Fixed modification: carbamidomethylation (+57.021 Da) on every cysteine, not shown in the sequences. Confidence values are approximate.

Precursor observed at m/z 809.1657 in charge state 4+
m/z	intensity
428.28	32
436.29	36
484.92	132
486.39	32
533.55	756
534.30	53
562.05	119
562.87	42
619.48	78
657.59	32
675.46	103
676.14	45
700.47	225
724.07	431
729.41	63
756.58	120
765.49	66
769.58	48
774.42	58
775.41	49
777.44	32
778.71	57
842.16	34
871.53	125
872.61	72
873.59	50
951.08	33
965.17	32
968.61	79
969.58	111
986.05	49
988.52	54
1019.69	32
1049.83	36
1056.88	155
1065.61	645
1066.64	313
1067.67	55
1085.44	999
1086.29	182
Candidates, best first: not identified
Observed mass: 3232.634 Da

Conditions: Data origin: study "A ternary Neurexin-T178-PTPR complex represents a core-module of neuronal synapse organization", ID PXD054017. Species in the dataset: Mus musculus and Rattus norvegicus. The sample: material: brain membrane fraction; treatment: affinity purification with anti-NRX1A; method: Orbitrap Elite, CID top10. Proteolysis: trypsin. The fragment scans are low resolution (about ±0.5 m/z).